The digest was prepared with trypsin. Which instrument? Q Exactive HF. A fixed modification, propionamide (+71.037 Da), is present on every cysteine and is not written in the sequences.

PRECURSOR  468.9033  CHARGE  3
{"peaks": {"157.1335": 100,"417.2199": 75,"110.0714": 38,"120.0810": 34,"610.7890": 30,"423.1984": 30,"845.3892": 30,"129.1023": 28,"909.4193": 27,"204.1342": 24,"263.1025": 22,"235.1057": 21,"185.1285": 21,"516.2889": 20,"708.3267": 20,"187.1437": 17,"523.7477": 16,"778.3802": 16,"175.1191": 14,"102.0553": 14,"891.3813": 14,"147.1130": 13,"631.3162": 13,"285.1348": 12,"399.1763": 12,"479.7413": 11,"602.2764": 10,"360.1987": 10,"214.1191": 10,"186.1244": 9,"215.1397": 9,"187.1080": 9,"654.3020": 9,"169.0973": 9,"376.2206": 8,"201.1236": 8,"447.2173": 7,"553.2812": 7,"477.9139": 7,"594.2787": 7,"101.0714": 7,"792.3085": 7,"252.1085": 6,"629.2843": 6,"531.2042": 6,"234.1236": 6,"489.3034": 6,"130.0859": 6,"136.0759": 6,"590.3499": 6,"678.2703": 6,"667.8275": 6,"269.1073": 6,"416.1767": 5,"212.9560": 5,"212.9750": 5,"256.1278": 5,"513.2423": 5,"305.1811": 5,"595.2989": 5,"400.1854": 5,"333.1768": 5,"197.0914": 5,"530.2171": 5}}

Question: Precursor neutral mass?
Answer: M = (m/z − 1.00728) × 3 = 1403.688 Da.

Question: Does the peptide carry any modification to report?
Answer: No.

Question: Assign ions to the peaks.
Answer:
102.0553	E immonium
110.0714	H immonium
120.0810	F immonium
129.1023	y1-H2O
130.0859	y1-NH3
147.1130	y1
157.1335	a2
185.1285	b2
186.1244	y2-H2O
187.1080	y2-NH3
204.1342	y2
235.1057	int(DF-CO)
252.1085	int(HN)
263.1025	int(DF)
333.1768	y3
399.1763	int(HNF)
423.1984	y7^2
479.7413	b8^2
513.2423	int(DFIH)
602.2764	y10-NH3^2
610.7890	y10^2
708.3267	y6
845.3892	y7

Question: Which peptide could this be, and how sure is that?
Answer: ALDFIHNFNEGK [99%]